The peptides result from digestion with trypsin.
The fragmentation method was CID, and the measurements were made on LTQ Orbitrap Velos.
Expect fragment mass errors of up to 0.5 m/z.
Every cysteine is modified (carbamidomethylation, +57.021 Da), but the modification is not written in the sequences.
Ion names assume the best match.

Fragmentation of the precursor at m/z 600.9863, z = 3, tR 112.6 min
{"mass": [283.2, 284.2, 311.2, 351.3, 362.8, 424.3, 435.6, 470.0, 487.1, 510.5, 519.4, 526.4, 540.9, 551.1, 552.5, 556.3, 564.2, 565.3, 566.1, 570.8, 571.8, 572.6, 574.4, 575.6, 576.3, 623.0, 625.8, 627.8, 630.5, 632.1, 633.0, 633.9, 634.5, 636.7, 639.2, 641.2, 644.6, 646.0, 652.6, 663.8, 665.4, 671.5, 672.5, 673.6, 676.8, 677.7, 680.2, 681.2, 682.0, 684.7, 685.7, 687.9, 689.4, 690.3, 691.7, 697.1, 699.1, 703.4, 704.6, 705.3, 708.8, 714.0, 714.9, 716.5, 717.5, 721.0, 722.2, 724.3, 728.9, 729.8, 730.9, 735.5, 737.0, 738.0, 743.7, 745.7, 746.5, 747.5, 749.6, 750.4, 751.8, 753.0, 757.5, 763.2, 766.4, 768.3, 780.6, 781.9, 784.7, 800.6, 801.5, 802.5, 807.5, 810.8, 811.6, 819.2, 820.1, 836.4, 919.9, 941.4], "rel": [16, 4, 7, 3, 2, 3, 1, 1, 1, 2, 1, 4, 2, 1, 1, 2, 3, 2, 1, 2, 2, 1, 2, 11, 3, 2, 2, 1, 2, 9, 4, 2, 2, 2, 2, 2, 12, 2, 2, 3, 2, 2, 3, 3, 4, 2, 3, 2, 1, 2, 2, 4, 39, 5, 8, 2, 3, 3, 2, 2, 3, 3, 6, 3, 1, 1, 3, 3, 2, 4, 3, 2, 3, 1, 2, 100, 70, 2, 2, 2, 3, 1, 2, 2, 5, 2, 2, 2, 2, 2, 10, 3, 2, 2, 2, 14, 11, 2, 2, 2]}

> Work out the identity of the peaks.
283.2 (a2) | 311.2 (b2) | 351.3 (y2) | 424.3 (b3) | 526.4 (y8²⁺) | 575.6 (y9²⁺) | 632.1 (y10²⁺) | 689.4 (y11²⁺) | 724.3 (y5) | 745.7 (y12²⁺) | 819.2 (y13²⁺)

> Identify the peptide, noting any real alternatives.
YFLNLVLVDEEDR(+10.01)R(+10.01) 0.99

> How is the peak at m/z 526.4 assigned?
m/z 526.4 is identified as y8²⁺, representing the last 8 residues (LVDEEDRR), charge 2+.

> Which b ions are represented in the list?
b2 and b3.

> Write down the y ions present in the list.
y2, y5, y8, y9, y10, y11, y12 and y13.